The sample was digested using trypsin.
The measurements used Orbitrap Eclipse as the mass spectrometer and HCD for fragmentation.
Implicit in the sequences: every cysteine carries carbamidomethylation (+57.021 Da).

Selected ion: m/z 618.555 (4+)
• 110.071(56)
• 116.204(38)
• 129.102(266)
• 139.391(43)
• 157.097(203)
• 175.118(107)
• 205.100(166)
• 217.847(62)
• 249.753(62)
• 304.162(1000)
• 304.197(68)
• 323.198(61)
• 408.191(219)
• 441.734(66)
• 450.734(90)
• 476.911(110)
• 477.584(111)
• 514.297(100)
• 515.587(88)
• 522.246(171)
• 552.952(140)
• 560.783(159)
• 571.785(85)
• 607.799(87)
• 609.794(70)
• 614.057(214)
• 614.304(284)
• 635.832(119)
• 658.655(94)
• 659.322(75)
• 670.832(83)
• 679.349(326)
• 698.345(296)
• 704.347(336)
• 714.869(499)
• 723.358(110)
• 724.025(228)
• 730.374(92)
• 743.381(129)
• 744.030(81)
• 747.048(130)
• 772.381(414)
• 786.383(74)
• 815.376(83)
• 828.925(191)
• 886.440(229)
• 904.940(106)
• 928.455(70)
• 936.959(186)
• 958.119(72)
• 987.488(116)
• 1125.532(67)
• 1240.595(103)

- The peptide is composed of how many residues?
  21 amino acid residues.

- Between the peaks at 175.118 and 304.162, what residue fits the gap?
  A gap of 129.044 fits glutamate (E), residue mass 129.043.

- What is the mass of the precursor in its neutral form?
  Neutral mass = 4 × (m/z − 1.00728) = 2470.191 Da.

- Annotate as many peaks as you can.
  y1 +R 175.118
y2 +E 304.162
y9^2 571.785
y10^2 +K 635.832
y11^2 +S 679.349
y12^2 +A 714.869
y12^3 476.911
y13^2 +D 772.381
y14^2 +L 828.925
y14^3 552.952
y15^2 +D 886.440
y16^2 +T 936.959
y17^2 +T 987.488
y17^3 658.655
y18^3 +H 704.347
y19^3 +K 747.048
b7 815.376
b7^2 408.191
b8 +L 928.455
b9^2 +D 522.246
b19^3 723.358
y9-17 1125.532
y11-17^2 670.832
a2 205.100
p-18^4 614.057
p-17^4 614.304
imm H 110.071

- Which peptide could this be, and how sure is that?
  TMKHTTDLDASKIRSGYFDER - 99%